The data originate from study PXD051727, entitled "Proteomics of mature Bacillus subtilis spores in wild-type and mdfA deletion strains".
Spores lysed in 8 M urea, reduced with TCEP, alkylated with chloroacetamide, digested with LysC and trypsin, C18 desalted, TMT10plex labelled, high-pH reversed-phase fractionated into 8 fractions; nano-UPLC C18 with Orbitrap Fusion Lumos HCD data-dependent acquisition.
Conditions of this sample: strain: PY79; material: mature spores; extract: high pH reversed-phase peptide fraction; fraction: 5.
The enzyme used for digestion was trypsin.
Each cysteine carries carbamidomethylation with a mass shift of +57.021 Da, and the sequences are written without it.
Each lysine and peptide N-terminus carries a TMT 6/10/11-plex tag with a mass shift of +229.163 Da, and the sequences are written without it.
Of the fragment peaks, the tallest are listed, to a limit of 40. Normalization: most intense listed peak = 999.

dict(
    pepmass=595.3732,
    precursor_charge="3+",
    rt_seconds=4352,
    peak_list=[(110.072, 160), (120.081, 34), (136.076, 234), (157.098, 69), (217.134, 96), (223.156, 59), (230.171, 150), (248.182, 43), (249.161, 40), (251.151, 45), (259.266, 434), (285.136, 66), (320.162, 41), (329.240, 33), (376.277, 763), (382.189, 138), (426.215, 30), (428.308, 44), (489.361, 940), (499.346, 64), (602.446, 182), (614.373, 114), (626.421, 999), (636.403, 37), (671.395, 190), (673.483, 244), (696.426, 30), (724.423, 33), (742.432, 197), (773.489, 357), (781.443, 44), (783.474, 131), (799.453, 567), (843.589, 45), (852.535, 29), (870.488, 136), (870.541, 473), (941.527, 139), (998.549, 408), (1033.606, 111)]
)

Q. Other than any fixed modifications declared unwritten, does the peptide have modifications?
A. Yep: deamidation on N4.

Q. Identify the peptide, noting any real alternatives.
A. VVAN(deam)GAGAAGIAIIK [99%]

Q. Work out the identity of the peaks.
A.
230.17,cleaved tag
329.24,b1
376.28,y1
428.31,b2
489.36,y2
499.35,b3
602.45,y3
614.37,b4
671.40,b5
673.48,y4
724.42,b6-H2O
742.43,b6
781.44,b7-H2O
799.45,b7
843.59,y6
870.49,b8
941.53,b9
998.55,b10

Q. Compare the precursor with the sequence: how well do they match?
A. +0.3 ppm, based on a calculated m/z of 595.3730.

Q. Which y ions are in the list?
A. y1, y2, y3, y4 and y6.